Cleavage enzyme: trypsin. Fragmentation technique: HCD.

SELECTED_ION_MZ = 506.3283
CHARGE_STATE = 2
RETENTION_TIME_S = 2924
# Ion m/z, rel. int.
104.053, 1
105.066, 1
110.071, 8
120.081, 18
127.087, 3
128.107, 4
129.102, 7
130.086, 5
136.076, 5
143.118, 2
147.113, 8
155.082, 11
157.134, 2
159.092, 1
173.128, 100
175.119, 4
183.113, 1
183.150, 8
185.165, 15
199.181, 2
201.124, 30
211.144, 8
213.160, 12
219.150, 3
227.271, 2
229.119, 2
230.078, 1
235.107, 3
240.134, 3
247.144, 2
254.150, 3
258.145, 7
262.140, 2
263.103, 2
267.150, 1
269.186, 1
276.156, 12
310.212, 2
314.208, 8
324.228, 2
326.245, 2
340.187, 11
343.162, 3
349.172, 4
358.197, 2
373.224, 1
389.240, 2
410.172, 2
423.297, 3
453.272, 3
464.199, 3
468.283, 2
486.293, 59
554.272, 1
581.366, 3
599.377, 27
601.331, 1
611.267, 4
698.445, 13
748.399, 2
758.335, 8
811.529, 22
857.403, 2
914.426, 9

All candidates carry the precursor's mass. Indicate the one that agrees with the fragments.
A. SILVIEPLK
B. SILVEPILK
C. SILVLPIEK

Select C (SILVLPIEK). b and y ions matched to peaks: 7 for A, 6 for B and 9 for C.

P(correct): 99%
What each peak is:
| m/z | ion |
|---|---|
| 147.11 | y1 +K |
| 276.16 | y2 +E |
| 389.24 | y3 +I |
| 486.29 | y4 +P |
| 599.38 | y5 +L |
| 698.45 | y6 +V |
| 811.53 | y7 +L |
| 201.12 | b2 +SI |
| 314.21 | b3 +L |
| 129.10 | y1-H2O |
| 130.09 | y1-NH3 |
| 258.15 | y2-H2O |
| 468.28 | y4-H2O |
| 581.37 | y5-H2O |
| 183.11 | b2-H2O |
| 173.13 | a2 |
| 183.15 | LP-CO internal |
| 185.17 | LV-CO internal |
| 211.14 | LP internal |
| 213.16 | LV internal |
| 310.21 | VLP internal |
| 324.23 | LPI internal |
| 326.25 | ILV internal |
| 340.19 | PIE internal |
| 423.30 | LVLP internal |
| 453.27 | LPIE internal |